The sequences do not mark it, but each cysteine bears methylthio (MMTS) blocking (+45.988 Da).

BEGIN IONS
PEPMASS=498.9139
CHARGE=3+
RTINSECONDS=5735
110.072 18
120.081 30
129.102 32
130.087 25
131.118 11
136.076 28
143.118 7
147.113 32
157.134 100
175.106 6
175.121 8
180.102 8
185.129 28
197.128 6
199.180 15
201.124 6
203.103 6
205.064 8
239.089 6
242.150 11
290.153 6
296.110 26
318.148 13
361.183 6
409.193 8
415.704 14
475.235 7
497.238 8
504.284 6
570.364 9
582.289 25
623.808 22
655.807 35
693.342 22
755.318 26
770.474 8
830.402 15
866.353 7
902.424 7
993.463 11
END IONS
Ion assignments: 147.11 y1 | 296.11 y2 | 409.19 y3 | 693.34 y6 | 830.40 y7 | 415.70 y7^2+ | 993.46 y8 | 497.24 y8^2+ | 582.29 y10^2+ | 655.81 y11^2+ | 475.24 y12^3+ | 185.13 b2 | 129.10 y1-H2O | 130.09 y1-NH3 | 623.81 y11-CH4SO^2+ | 157.13 a2 | 205.06 int(M(ox)G) | 318.15 int(LM(ox)G) | 110.07 imm(H) | 136.08 imm(Y)
Assignment: ALM(ox)GLYHGQVLCK (prob. 99%)
Formula: C65H107N17O17S3 | Theoretical neutral mass: 1493.7193 Da | Error: +0.4 ppm | Matched intensity: 71% | Backbone bonds with an ion: 9 of 12 | Residues the ladder does not order: G4-L5, G8-V10

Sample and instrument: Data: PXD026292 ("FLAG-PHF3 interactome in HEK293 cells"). Taxonomy: Homo sapiens. The study identifies PHF3 as a reader of the phosphorylated RNA polymerase II C-terminal domain and a regulator of transcription and mRNA stability. This dataset maps the PHF3 interactome: FLAG-tagged PHF3 was transiently expressed in HEK293T cells and immunoprecipitated with anti-FLAG beads, with empty-vector immunoprecipitations as controls, across several independent experiments. Experimental condition: strain: HEK293T; material: cells (anti-FLAG immunoprecipitate); time: 48 h after transfection. The digest was prepared with trypsin. Instrument: Q Exactive, HCD.